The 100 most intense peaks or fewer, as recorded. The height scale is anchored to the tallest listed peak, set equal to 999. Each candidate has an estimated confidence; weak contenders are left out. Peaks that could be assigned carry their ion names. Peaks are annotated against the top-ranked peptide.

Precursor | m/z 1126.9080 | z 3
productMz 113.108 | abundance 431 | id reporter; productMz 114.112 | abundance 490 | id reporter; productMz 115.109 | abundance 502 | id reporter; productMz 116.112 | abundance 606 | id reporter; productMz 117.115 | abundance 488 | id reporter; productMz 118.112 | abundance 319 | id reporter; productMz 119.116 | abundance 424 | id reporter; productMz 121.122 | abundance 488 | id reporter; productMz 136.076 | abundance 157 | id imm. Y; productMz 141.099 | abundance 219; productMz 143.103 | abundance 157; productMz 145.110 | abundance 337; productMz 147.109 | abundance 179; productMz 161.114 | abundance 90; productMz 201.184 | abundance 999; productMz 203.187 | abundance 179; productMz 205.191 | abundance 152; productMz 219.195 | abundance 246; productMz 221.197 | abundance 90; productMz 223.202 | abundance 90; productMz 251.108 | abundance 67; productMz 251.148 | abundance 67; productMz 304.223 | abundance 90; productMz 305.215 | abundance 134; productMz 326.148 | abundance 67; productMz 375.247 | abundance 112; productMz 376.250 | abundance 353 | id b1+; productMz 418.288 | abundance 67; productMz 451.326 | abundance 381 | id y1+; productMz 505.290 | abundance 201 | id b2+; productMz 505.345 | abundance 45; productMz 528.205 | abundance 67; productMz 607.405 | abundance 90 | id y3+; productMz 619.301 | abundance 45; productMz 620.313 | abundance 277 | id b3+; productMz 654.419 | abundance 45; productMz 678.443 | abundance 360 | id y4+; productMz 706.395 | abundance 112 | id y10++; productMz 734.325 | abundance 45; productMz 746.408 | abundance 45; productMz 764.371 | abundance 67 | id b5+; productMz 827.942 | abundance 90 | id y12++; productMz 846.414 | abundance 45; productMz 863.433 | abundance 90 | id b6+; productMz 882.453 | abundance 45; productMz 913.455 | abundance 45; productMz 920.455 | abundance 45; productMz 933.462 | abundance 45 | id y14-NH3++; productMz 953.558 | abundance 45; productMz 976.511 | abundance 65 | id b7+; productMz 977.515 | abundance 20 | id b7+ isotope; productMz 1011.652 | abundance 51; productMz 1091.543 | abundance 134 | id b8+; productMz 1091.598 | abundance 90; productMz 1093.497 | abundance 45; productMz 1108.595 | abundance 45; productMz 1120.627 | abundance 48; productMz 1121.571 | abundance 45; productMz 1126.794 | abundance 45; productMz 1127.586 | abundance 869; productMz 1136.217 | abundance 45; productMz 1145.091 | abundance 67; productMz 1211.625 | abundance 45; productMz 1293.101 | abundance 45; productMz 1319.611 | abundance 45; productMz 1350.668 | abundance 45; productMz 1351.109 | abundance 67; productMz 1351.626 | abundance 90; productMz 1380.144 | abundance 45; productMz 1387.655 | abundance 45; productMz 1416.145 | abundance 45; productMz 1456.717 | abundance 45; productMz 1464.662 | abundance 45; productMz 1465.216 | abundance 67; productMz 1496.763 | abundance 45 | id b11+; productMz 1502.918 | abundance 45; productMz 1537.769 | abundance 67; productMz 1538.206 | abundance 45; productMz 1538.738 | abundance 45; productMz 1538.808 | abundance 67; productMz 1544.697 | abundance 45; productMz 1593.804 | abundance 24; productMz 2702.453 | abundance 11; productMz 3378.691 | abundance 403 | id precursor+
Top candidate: (itraq8)-AEDGSVIDYELIDQDARDLYDAGVK(itraq8)
Confidence: 99%
Explained intensity: 52%
Cleavages seen: 13 of 24
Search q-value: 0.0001
Protein's organism: Homo sapiens
Neutral mass: 3377.702 Da
Order taken from the database: G4-S5, Y9-L11, I12-D13, Q14-D15, A16-D21, G23-V24

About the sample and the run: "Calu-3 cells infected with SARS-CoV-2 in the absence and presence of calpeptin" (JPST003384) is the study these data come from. Organism of origin: Homo sapiens. Sample conditions: strain: Calu-3; material: cells. The digesting enzyme was trypsin. The mass spectrometer was TripleTOF 5600.